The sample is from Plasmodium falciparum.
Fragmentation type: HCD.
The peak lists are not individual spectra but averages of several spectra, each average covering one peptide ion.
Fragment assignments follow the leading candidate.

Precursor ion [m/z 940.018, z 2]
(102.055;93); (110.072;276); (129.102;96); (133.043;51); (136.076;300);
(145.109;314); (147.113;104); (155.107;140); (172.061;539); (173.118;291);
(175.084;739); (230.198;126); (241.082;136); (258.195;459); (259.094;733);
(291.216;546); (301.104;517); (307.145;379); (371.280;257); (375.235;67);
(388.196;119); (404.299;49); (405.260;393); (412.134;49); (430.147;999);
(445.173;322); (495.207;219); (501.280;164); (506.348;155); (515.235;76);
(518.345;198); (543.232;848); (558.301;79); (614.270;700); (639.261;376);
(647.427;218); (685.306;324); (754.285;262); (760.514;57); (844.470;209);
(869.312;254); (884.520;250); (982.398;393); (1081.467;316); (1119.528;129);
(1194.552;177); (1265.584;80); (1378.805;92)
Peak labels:
  291.216 y1
  258.195 b1
  405.260 y2
  145.109 whole tag
  136.076 Y immonium
  371.280 b2
  647.427 b4
  844.470 y5
  518.345 y3
  506.348 a3
  1119.528 y7
  230.198 a1
  760.514 b5
  133.043 C(cam) immonium
Best candidate: [iTRAQ4plex]-LIYLLC[Carbamidomethyl]DYYINK[iTRAQ4plex]
Match probability: 99%
Monoisotopic mass: 1878.0205 Da
Cleavages seen: 8 of 11